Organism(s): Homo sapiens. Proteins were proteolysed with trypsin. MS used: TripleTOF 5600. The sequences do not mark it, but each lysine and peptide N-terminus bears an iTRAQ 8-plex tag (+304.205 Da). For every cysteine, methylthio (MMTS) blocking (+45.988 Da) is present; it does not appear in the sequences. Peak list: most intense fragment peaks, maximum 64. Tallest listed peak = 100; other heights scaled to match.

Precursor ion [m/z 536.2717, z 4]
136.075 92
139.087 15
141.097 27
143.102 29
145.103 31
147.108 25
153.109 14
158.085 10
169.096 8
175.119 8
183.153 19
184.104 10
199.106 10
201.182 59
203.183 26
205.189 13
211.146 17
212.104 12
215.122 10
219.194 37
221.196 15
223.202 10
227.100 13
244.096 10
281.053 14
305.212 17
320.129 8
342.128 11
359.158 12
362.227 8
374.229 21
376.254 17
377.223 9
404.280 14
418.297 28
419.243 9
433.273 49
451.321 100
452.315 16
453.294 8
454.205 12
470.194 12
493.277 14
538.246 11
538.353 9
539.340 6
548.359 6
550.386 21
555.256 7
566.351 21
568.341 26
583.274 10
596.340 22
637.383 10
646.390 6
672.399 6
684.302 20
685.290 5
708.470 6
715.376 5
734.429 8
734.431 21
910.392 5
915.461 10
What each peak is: 451.321 [y1], 550.386 [y2], 454.205 [b1], 555.256 [b2], 684.302 [b3], 910.392 [b5], 342.128 [int PED], 583.274 [int PEDQL], 136.075 [immonium Y], 305.212 [intact tag]
Proposed sequence: CTEPEDQLYYVK 99%
PTMs: only the fixed ones
Theoretical neutral mass: 2141.0634 Da
Error: -2.7 ppm
Backbone bonds with an ion: 6 of 11
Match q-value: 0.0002
Protein match: Probable serine carboxypeptidase CPVL (CPVL, Q9H3G5)
Residues: 320-331
Organism: Homo sapiens
Order taken from the database: P4-E5, D6-Y10